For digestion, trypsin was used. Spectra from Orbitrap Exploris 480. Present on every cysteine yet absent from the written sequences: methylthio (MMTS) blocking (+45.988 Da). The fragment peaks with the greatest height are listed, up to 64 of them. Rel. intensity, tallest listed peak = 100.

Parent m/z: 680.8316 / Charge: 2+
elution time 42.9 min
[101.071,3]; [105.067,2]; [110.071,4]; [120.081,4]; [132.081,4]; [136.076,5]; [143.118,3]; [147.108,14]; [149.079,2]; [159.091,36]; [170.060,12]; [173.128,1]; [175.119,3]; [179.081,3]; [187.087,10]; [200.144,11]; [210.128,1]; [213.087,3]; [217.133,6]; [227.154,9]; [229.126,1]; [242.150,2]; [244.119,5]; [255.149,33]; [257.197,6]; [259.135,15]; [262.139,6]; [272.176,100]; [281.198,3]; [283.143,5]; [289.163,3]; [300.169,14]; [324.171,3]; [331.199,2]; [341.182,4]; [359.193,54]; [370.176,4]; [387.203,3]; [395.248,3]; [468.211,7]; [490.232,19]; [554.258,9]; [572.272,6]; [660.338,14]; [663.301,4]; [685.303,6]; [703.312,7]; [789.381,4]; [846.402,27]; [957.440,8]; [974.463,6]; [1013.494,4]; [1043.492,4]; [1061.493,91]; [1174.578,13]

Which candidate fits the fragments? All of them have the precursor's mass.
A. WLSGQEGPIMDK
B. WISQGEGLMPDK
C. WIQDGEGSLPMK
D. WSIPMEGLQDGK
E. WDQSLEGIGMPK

B, WISQGEGLMPDK.

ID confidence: confident
Marked peaks:
101.07  Imm-Q
159.09  Imm-W
213.09  int. PD
262.14  y(2)
272.18  a(2)
300.17  b(2)
341.18  y(3)-H2O
359.19  y(3)
387.20  b(3)
490.23  y(4)
660.34  y(6)
789.38  y(7)
846.40  y(8)
957.44  y(9)-NH3
974.46  y(9)
1061.49  y(10)
1174.58  y(11)